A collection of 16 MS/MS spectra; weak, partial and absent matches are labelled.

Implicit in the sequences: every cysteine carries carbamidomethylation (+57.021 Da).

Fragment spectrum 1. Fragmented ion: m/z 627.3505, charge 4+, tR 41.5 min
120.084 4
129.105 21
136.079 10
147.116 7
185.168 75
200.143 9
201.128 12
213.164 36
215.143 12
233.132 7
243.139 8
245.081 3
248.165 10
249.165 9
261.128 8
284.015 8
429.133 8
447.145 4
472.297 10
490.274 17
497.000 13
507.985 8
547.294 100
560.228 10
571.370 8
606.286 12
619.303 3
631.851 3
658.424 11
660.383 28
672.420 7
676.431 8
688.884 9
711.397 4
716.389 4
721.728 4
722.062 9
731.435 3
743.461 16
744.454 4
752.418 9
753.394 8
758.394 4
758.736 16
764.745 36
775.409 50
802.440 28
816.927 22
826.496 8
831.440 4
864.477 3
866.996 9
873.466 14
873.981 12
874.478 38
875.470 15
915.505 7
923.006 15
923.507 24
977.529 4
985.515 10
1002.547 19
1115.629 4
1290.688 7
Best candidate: [+43.0058]-FKVVEKKTKPYIQVDIGGGQTK
Confidence: 60%
Alternatives: none
Marked peaks:
120.084  imm F
129.105  y1-H2O
136.079  imm Y
147.116  y1
248.165  y2
490.274  y5
547.294  y6
660.383  y7
744.454  b12-NH3(2+)
752.418  y14(2+)
775.409  y8
866.996  y16(2+)
874.478  y9
985.515  y10-NH3
1002.547  y10
1115.629  y11

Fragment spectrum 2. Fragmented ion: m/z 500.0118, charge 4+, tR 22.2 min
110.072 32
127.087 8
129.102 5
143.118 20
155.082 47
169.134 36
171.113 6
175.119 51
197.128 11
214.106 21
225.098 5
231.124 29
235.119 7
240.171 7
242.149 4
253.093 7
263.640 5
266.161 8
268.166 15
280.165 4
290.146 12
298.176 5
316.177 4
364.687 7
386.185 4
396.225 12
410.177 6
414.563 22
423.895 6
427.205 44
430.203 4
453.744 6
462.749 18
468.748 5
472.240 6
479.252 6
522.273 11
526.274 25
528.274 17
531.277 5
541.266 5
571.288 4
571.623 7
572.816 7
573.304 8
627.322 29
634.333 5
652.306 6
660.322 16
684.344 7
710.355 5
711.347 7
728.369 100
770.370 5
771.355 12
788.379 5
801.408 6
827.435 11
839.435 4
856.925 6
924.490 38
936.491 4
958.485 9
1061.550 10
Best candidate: PGIQSTSHKHPVTTVHDR
Confidence: 99%
Alternatives: none
Marked peaks:
110.072  imm H
127.087  a2
143.118  internal GI-CO
155.082  b2
169.134  internal PV-CO
171.113  internal GI
175.119  y1
197.128  internal PV
214.106  y3(2+)
225.098  internal SH
235.119  internal HP
240.171  a3
242.149  internal IQ
253.093  internal HD
263.640  y4(2+)
266.161  internal HK
268.166  b3
280.165  internal PVT-H2O
290.146  y2
298.176  internal PVT
364.687  y6(2+)
396.225  b4
410.177  y3-NH3
423.895  b12(3+)
427.205  y3
453.744  y8-H2O(2+)
462.749  y8(2+)
468.748  b9(2+)
522.273  y9-H2O(2+)
526.274  y4
528.274  b10-H2O(2+)
531.277  y9(2+)
627.322  y5
710.355  y6-H2O
711.347  y6-NH3
728.369  y6
801.408  y14(2+)
827.435  y7
856.925  y15-NH3(2+)
924.490  y8
936.491  b9
1061.550  y9

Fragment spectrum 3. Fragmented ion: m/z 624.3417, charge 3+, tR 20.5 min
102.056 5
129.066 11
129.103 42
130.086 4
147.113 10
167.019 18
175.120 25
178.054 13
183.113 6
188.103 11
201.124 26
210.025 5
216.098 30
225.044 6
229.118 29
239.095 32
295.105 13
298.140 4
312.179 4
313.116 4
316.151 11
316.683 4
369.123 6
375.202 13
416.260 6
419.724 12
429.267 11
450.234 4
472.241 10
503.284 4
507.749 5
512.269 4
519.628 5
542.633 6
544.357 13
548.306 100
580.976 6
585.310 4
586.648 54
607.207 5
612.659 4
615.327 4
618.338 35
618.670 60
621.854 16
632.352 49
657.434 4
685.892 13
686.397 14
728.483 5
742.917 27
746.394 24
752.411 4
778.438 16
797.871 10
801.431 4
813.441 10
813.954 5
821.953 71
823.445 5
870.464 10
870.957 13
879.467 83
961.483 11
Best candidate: IDSANKNRDEAIKQLR
Confidence: 99%
Alternatives: none
Marked peaks:
102.056  imm E
175.120  y1
201.124  a2
229.118  b2
298.140  b3-H2O
316.151  b3
416.260  y3
429.267  y7(2+)
450.234  b8(2+)
507.749  b9(2+)
544.357  y4
548.306  y14(3+)
586.648  y15(3+)
618.338  precursor-H2O(3+)
618.670  precursor-NH3(3+)
621.854  y10(2+)
657.434  y5
685.892  y11(2+)
686.397  y11(2+) M+1
728.483  y6
742.917  y12(2+)
778.438  y13(2+)
813.441  y14-NH3(2+)
821.953  y14(2+)
870.464  y15-H2O(2+)
870.957  y15-NH3(2+)
879.467  y15(2+)

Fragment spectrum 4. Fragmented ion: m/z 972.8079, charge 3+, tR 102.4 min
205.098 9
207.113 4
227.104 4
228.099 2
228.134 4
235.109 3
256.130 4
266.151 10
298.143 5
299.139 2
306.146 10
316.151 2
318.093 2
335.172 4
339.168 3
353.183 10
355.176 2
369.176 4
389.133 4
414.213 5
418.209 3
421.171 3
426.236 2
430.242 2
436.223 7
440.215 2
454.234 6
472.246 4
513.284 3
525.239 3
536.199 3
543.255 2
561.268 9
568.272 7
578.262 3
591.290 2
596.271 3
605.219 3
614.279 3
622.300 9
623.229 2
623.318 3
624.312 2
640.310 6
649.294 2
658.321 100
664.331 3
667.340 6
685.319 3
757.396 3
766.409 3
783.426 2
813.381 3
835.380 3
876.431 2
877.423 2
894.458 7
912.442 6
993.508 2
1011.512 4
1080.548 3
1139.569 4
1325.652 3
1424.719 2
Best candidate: GSTPEAAAQVVQWVSFADSDIVPPASTW
Confidence: 90%
Alternatives: none
Marked peaks:
205.098  y1
207.113  internal SF-CO
227.104  internal PE
228.099  b3-H2O
228.134  internal QV
235.109  internal SF
256.130  internal PAS
266.151  internal PPA
298.143  internal PEA
306.146  y2
316.151  internal SDI
318.093  internal DSD
353.183  internal PPAS
369.176  internal PEAA
389.133  internal ADSD
414.213  internal VQW
421.171  internal SFAD
440.215  internal PEAAA
454.234  internal PPAST
513.284  internal VVQW
543.255  y5-H2O
561.268  y5
568.272  internal PEAAAQ
596.271  b7-H2O
614.279  b7
640.310  y6-H2O
658.321  y6
685.319  b8
757.396  y7
813.381  b9
912.442  b10
993.508  b11-H2O
1011.512  b11
1139.569  b12
1325.652  b13
1424.719  b14

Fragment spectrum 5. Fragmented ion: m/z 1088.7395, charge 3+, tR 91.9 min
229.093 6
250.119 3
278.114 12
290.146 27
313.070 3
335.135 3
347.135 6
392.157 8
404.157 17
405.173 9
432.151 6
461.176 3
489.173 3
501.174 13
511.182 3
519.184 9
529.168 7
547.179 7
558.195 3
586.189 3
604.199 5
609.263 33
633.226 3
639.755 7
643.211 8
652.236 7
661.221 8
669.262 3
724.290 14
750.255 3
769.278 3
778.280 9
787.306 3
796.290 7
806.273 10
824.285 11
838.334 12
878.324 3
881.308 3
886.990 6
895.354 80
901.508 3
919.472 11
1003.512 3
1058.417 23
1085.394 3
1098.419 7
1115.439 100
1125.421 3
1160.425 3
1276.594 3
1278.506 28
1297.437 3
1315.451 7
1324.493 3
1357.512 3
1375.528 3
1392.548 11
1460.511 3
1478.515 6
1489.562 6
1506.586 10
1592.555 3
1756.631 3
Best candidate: [+42.0106]-GDGYDGGYGGFDDYGGYNNYGYGNDGFDDR
Confidence: 90%
Alternatives: none
Marked peaks:
229.093  internal NN
250.119  internal YN-CO
278.114  internal YN
290.146  y2
335.135  internal GYN
392.157  internal YNN
405.173  y3
609.263  y5
639.755  y11(2+)
724.290  y6
838.334  y7
878.324  y8-NH3
895.354  y8
1058.417  y9
1098.419  y10-NH3
1115.439  y10
1278.506  y11
1375.528  y12-NH3
1392.548  y12
1489.562  y13-NH3
1506.586  y13

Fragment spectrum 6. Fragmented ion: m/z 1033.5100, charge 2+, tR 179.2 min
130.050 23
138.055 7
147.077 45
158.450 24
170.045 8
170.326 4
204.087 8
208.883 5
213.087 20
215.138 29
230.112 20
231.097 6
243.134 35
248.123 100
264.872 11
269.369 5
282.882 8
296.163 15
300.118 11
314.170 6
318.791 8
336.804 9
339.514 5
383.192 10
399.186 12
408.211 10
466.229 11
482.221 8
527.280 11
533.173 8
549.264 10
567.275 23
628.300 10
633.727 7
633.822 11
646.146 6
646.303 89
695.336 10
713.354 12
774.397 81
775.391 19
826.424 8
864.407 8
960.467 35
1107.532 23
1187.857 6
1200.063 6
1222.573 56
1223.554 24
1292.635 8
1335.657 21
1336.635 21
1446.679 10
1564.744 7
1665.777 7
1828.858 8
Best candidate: ELASTTQIDFWKPDSVTQ
Confidence: 99%
Alternatives: none
Marked peaks:
130.050  y1-NH3
147.077  y1
213.087  internal PD
215.138  a2
230.112  y2-H2O
231.097  y2-NH3
243.134  b2
248.123  y2
296.163  b3-H2O
300.118  internal PDS
314.170  b3
383.192  b4-H2O
399.186  internal PDSV
628.300  y6-H2O
646.303  y6
713.354  b7-H2O
774.397  y7
826.424  b8-H2O
960.467  y8
1107.532  y9
1222.573  y10
1335.657  y11
1446.679  y12-NH3
1564.744  y13

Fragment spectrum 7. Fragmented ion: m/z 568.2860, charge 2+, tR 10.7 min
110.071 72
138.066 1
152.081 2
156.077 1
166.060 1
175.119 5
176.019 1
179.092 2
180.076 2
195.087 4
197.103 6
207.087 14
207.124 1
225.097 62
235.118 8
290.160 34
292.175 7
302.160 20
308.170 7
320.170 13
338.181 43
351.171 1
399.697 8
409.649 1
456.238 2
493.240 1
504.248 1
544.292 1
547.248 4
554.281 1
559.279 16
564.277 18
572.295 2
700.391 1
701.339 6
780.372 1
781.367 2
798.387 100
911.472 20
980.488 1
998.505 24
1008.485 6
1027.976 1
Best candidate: HSIPHPEYR
Confidence: 99%
Alternatives: none
Marked peaks:
110.071  imm H
175.119  y1
197.103  a2
207.087  b2-H2O
207.124  internal PH-CO
225.097  b2
235.118  internal PH
320.170  b3-H2O
338.181  b3
351.171  y5(2+)
399.697  b7(2+)
456.238  y7(2+)
547.248  y4-NH3
554.281  b5-H2O
559.279  precursor-H2O(2+)
564.277  y4
572.295  b5
701.339  y5
780.372  b7-H2O
781.367  y6-NH3
798.387  b7
911.472  y7
980.488  y8-H2O
998.505  y8

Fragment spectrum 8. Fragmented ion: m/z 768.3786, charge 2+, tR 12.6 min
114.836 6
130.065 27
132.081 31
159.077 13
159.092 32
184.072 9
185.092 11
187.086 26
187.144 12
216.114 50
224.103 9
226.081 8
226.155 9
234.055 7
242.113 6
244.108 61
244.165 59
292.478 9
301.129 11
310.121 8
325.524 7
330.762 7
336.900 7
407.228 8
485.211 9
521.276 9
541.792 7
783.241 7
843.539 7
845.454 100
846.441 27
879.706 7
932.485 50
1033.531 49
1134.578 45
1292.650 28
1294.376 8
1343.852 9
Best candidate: GWGTTTSPQVNYPK
Confidence: 99%
Alternatives: none
Marked peaks:
159.077  internal GT
159.092  imm W
185.092  internal SP
216.114  a2
226.155  y2-H2O
244.108  b2
244.165  y2
301.129  b3
407.228  y3
485.211  b5-H2O
521.276  y4
845.454  y7
932.485  y8
1033.531  y9
1134.578  y10
1292.650  y12

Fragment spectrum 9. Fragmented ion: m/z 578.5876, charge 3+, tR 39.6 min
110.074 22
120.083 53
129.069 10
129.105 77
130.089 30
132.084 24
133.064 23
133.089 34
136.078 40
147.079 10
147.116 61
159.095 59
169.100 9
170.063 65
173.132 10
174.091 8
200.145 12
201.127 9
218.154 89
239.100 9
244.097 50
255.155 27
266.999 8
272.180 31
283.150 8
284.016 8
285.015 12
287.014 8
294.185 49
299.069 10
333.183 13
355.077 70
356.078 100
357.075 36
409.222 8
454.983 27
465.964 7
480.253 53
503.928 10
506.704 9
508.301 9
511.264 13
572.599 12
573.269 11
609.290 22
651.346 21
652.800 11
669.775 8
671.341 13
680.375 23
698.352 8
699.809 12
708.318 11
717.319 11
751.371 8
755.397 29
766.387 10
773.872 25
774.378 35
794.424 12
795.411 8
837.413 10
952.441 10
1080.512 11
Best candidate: WLESHQDADIEDFK at M+1
Confidence: 80%
Alternatives: WLESHQ[+0.9840]DADIEDFK (prob. 10%)
The 1 Da shift has two readings: isotope or deamidation.
Marked peaks for the first candidate:
110.074  imm H
120.083  imm F
129.105  y1-H2O
130.089  y1-NH3
147.116  y1
159.095  a1
272.180  a2
294.185  y2
572.599  precursor-NH3(3+)
609.290  y10(2+)
651.346  y5
652.800  y11(2+)
708.318  y12-H2O(2+)
717.319  y12(2+)
773.872  y13(2+)
774.378  y13(2+) M+1
837.413  y7
952.441  y8
1080.512  y9

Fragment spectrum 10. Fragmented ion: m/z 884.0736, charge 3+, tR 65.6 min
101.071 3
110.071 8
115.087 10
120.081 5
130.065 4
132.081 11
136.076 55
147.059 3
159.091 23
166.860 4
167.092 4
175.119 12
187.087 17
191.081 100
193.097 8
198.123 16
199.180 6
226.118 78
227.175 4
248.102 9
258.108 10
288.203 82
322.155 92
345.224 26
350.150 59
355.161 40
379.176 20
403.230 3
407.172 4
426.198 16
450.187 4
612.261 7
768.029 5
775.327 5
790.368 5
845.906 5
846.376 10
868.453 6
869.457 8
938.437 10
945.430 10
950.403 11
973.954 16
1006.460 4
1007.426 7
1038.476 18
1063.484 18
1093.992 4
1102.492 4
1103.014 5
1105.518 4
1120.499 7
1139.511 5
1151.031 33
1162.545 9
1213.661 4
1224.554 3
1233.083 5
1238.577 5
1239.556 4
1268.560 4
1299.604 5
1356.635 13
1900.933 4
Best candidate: YWPQEAGEYAVHVLCN[+0.9840]SEDIRL
Confidence: 90%
Alternatives: none
Marked peaks:
101.071  imm Q
110.071  imm H
136.076  imm Y
159.091  imm W
288.203  y2
322.155  a2
350.150  b2
775.327  b6
938.437  y16(2+)
973.954  y17(2+)
1007.426  y8
1038.476  y18(2+)
1093.992  y19-NH3(2+)
1102.492  y19(2+)
1120.499  y9
1151.031  y20(2+)
1356.635  y11

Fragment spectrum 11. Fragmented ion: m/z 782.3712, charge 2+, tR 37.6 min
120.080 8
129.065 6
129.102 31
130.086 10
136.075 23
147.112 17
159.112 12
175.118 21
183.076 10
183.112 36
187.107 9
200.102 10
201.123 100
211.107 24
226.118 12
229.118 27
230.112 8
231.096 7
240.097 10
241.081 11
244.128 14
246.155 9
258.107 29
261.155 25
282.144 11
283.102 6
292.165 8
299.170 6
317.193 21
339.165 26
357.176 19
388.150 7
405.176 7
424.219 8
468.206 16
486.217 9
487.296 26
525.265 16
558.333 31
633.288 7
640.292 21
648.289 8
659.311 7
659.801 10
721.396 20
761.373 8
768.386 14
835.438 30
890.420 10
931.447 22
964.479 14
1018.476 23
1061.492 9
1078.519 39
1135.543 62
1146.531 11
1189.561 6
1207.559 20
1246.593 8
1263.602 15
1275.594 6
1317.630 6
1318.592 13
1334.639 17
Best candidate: EVAQ[+0.9840]GNENYAGIAAR
Confidence: 65%
Alternatives: EVAQGNENYAGIAAR at M+1 (prob. 35%)
The 1 Da shift has two readings: isotope or deamidation.
Marked peaks for the first candidate:
129.065  internal AG
136.075  imm Y
175.118  y1
201.123  a2
211.107  b2-H2O
229.118  b2
246.155  y2
258.107  internal AQ[+0.9840]G
282.144  b3-H2O
317.193  y3
468.206  b5-H2O
486.217  b5
487.296  y5
558.333  y6
659.311  y13-H2O(2+)
659.801  y13-NH3(2+)
721.396  y7
835.438  y8
964.479  y9
1061.492  y10-NH3
1078.519  y10
1135.543  y11
1318.592  b13
Probable co-eluting peptide: EVQEFYKDTYNK (2+, m/z 782.37): y1 147.112, y2 261.155, b3 357.176, y3 424.219, y4 525.265, b5 633.288, y5 640.292, y6 768.386, y7 931.447, y9 1207.559

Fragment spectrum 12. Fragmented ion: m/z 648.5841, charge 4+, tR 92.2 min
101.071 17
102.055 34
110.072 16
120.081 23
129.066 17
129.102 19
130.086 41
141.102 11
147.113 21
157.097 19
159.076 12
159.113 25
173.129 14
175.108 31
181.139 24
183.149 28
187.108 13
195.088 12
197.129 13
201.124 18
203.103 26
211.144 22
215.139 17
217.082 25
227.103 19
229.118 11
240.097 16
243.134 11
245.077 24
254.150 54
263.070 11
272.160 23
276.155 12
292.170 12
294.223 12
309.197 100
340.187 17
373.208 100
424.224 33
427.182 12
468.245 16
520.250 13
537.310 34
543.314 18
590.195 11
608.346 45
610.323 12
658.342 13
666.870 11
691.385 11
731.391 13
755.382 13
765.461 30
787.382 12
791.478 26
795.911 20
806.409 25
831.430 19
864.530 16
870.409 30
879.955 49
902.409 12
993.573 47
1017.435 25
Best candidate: TTPRPVIVEPLEQ[+0.9840]LDDEDGLPEK
Confidence: 70%
Alternatives: TTPRPVIVEPLEQLDDEDGLPEK at M+1 (prob. 30%)
The 1 Da shift has two readings: isotope or deamidation.
Marked peaks for the first candidate:
102.055  imm E
129.102  y1-H2O
130.086  y1-NH3
147.113  y1
175.108  a2
187.108  y3(2+)
203.103  b2
272.160  y5(2+)
276.155  y2
340.187  internal EPL
373.208  y3
543.314  y5
658.342  y6
765.461  b7
787.382  y7
864.530  b8
902.409  y8
993.573  b9
1017.435  y9

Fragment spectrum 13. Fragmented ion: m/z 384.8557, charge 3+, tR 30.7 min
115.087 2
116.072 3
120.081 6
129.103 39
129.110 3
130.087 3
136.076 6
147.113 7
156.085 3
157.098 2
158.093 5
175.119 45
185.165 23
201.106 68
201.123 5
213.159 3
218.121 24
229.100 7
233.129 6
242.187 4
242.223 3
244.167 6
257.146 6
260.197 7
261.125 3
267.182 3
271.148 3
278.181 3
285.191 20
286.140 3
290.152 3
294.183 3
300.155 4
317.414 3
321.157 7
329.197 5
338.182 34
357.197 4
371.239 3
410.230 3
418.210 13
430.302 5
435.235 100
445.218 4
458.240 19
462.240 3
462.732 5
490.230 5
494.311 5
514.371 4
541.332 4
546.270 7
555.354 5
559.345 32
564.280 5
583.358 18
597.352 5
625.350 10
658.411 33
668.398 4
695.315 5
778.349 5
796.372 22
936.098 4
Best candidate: [+42.0106]-GTRTMEPYR
Confidence: 90%
Alternatives: none
Marked peaks:
136.076  imm Y
158.093  y1-NH3
175.119  y1
218.121  y3(2+)
233.129  internal PY-CO
261.125  internal PY
286.140  b5-H2O(2+)
321.157  y2-NH3
329.197  a3
338.182  y2
418.210  y3-NH3
435.235  y3
458.240  b4
546.270  y4-H2O
564.280  y4
695.315  y5
778.349  y6-H2O
796.372  y6

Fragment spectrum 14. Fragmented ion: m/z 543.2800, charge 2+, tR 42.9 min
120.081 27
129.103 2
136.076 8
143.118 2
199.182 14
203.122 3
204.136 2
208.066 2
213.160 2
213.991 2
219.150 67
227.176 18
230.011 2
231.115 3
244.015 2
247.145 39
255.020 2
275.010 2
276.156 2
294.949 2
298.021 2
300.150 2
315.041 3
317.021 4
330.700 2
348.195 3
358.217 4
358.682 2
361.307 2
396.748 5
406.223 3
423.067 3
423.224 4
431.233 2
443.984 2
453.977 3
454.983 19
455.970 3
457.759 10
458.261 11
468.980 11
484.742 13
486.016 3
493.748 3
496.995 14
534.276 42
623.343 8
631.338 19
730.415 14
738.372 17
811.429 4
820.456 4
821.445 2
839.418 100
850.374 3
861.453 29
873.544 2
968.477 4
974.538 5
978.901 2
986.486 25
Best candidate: VFTDSIFEK
Confidence: 98%
Alternatives: none
Marked peaks:
120.081  imm F
129.103  y1-H2O
219.150  a2
247.145  b2
276.156  y2
348.195  b3
423.224  y3
484.742  y8-H2O(2+)
493.748  y8(2+)
534.276  precursor-H2O(2+)
623.343  y5
738.372  y6
839.418  y7
968.477  y8-H2O
986.486  y8

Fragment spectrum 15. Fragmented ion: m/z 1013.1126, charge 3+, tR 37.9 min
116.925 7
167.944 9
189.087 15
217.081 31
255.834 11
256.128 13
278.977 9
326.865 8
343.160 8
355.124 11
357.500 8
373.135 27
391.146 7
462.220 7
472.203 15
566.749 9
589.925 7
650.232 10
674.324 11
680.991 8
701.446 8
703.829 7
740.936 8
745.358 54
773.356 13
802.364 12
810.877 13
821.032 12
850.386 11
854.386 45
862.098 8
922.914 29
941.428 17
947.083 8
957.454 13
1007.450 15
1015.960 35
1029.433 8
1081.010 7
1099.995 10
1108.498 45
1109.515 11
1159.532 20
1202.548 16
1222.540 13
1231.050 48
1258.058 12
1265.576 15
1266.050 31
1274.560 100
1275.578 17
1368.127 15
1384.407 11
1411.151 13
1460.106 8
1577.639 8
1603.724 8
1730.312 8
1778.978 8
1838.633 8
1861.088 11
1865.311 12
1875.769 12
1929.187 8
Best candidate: SESSVSGSTGQWHSESGSFRPDSPGSGNAR
Confidence: 90%
Alternatives: none
Marked peaks:
189.087  a2
217.081  b2
373.135  b4-H2O
391.146  b4
472.203  b5-H2O
674.324  y13(2+)
745.358  y8
802.364  y16-NH3(2+)
810.877  y16(2+)
854.386  y17(2+)
922.914  y18(2+)
957.454  y10
1007.450  precursor-NH3(3+)
1015.960  y19(2+)
1099.995  y21-NH3(2+)
1108.498  y21(2+)
1202.548  y23(2+)
1222.540  y24-NH3(2+)
1231.050  y24(2+)
1265.576  y25-H2O(2+)
1266.050  y25-NH3(2+)
1274.560  y25(2+)
1411.151  y28(2+)
1603.724  y16-NH3

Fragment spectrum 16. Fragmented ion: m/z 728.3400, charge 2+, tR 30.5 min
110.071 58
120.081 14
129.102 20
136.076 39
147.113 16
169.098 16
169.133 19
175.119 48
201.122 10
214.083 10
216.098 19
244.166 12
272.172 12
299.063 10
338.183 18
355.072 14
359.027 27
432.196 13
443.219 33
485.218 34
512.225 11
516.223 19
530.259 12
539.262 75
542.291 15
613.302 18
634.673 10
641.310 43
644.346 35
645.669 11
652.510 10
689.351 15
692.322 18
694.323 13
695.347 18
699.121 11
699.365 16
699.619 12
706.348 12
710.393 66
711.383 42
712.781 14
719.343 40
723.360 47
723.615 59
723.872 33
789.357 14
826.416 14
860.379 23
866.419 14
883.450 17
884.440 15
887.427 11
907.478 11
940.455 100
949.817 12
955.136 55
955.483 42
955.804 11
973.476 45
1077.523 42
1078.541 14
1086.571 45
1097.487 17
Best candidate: SSGFHGGHFVHMR
Confidence: 99%
Alternatives: none
Marked peaks:
110.071  imm H
120.081  imm F
175.119  y1
214.083  b3-H2O
443.219  y3
516.223  b5
539.262  y9(2+)
542.291  y4
641.310  y11(2+)
689.351  y5
719.343  precursor-H2O(2+)
826.416  y6
866.419  y7-NH3
883.450  y7
940.455  y8
1077.523  y9

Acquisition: The sample comes from Homo sapiens. Fragmentation = HCD.